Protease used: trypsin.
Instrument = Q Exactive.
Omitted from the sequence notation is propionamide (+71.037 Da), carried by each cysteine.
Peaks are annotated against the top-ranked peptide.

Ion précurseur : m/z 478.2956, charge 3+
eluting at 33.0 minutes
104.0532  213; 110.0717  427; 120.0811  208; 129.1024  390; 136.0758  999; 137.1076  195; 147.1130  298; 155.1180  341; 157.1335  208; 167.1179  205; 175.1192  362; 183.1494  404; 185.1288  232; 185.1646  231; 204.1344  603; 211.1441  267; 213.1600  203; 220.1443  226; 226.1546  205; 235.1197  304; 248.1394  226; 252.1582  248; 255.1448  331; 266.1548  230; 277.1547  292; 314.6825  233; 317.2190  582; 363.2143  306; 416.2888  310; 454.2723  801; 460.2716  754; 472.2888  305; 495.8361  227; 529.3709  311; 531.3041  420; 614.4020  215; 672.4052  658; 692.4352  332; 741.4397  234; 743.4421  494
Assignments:
y1 +K 147.1130
y2 +G 204.1344
y3 +L 317.2190
y4 +V 416.2888
y5 +L 529.3709
y6 +Y 692.4352
b2 +KP 226.1546
b3 +H 363.2143
b4 +P 460.2716
b5 +A 531.3041
b5^2+ 266.1548
b6^2+ +P 314.6825
b7 +L 741.4397
y1-18 129.1024
parent-18^3+ 472.2888
int. PL-28 183.1494
int. LV-28 185.1646
int. PL 211.1441
int. LV 213.1600
int. PH 235.1197
int. LY 277.1547
imm(H) 110.0717
imm(Y) 136.0758
Possible identities:
1) KPHPAPLYLVLGK - 0.99
Modified residues: none
Mass error: +3.3 ppm
Intensity explained: 62%
Cleavages seen: 11 of 12
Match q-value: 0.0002
Measured neutral mass: 1431.865 Da